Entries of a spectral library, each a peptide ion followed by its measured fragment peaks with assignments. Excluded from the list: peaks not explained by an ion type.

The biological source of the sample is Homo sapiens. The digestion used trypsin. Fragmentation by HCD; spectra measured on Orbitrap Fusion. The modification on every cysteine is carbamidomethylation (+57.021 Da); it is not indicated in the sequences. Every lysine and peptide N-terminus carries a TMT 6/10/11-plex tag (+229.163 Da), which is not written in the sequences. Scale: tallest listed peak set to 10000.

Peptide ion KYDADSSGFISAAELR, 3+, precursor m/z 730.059
120.081 (1560)(F immonium) 158.092 (870)(y(1)-NH3)
175.119 (3308)(y(1)) 230.170 (2357)(whole tag)
271.176 (948)(y(2)-NH3) 288.203 (5882)(y(2))
294.218 (671)(b(1)++) 433.263 (10000)(b(3)++)
526.295 (9946)(b(5)++) 559.321 (1139)(y(5))
569.809 (1753)(b(6)++) 613.327 (1527)(b(7)++)
632.834 (695)(b(8)-H2O++) 641.838 (5344)(b(8)++)
646.352 (4840)(y(6)) 715.372 (6253)(b(9)++)
724.057 (3191)(parent-H2O+++) 759.438 (2498)(y(7))
771.914 (2902)(b(10)++) 806.426 (1937)(b(11)-H2O++)
815.432 (2034)(b(11)++) 841.943 (1952)(b(12)-H2O++)
850.948 (1144)(b(12)++) 865.519 (640)(b(3))
886.467 (1693)(b(13)++) 906.507 (1168)(y(8))
950.989 (2897)(b(14)++) 963.526 (2297)(y(9))
1050.559 (2003)(y(10)) 1137.591 (6293)(y(11))
1252.620 (856)(y(12)) 1282.670 (970)(b(8))
1323.653 (4404)(y(13)) 1429.735 (687)(b(9))
1601.746 (811)(y(15))
Certainty: very high

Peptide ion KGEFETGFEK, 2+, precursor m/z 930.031
230.170 (10000)(whole tag) 376.276 (5763)(y(1))
505.319 (2872)(y(2)) 559.436 (1030)(a(1))
587.428 (3686)(b(1)) 652.388 (847)(y(3))
709.410 (1726)(y(4)) 742.400 (743)(b(9)++)
745.498 (728)(a(3)) 773.491 (2411)(b(3))
810.458 (3039)(y(5)) 920.554 (1052)(b(4))
921.026 (3574)(parent-H2O++) 939.497 (958)(y(6))
1049.603 (3160)(b(5)) 1086.565 (2870)(y(7))
1150.653 (1448)(b(6)) 1207.675 (1023)(b(7))
1272.630 (4474)(y(9)) 1354.739 (1642)(b(8))
1483.784 (3346)(b(9))
Certainty: very high

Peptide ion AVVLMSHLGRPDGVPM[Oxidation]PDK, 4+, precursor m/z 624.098
110.071 (1183)(H immonium) 230.170 (1111)(whole tag)
245.095 (2595)(PM[Oxidation] internal) 294.681 (1420)(y(3)++)
301.207 (314)(b(1)) 368.200 (348)(y(4)++)
376.276 (2710)(y(1)) 384.727 (719)(y(5)-CH4SO++)
400.276 (563)(b(2)) 416.725 (1512)(y(5)++)
475.279 (348)(b(7)-H2O++) 484.283 (576)(b(7)++)
491.303 (927)(y(2)) 499.344 (1144)(b(3))
502.620 (441)(b(12)+++) 521.626 (412)(b(13)+++)
521.961 (474)(b(13)+++ isotope) 554.651 (976)(b(14)+++)
560.331 (406)(b(9)-H2O++) 587.003 (467)(b(15)+++)
588.356 (10000)(y(3)) 608.100 (2561)(parent-CH4SO++++)
608.351 (2666)(parent-CH4SO++++ isotope) 612.429 (1526)(b(4))
619.840 (312)(parent-NH3++++) 647.386 (482)(b(10)++)
671.393 (434)(y(4)-CH4SO) 675.374 (495)(y(11)-CH4SO++)
707.373 (712)(y(11)++) 731.916 (440)(y(12)-CH4SO++)
735.394 (468)(y(4)) 743.470 (839)(b(5))
753.427 (1346)(b(12)++) 763.916 (596)(y(12)++)
768.446 (616)(y(5)-CH4SO) 781.938 (2888)(b(13)++)
812.487 (417)(b(6)-H2O) 830.501 (1263)(b(6))
831.473 (7632)(b(14)++)
Certainty: very high

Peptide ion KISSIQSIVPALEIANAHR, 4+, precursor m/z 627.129
141.102 (638)(PA-CO internal) 169.097 (1492)(PA internal)
175.119 (951)(y(1)) 215.139 (227)(LE-CO internal)
230.170 (486)(whole tag) 243.134 (315)(LE internal)
282.181 (635)(PAL internal) 312.177 (318)(y(2))
411.224 (903)(PALE internal) 437.792 (618)(b(4)++)
462.257 (284)(y(8)++) 494.334 (1648)(b(5)++)
497.258 (1146)(y(4)) 546.302 (1200)(y(10)++)
558.363 (3582)(b(6)++) 568.295 (2839)(y(5))
592.874 (4233)(b(7)-H2O++) 601.880 (10000)(b(7)++)
649.417 (3157)(b(8)-H2O++) 658.422 (4763)(b(8)++)
681.379 (2607)(y(6)) 707.956 (5630)(b(9)++)
792.001 (727)(b(11)++) 810.423 (2708)(y(7))
913.067 (232)(b(13)++) 923.507 (1924)(y(8))
987.661 (265)(b(5)) 994.544 (1356)(y(9))
1074.573 (388)(y(10)-NH3) 1091.597 (6074)(y(10))
1190.657 (243)(y(11)) 1202.755 (294)(b(7))
1315.828 (241)(b(8)) 1414.899 (357)(b(9))
Certainty: very high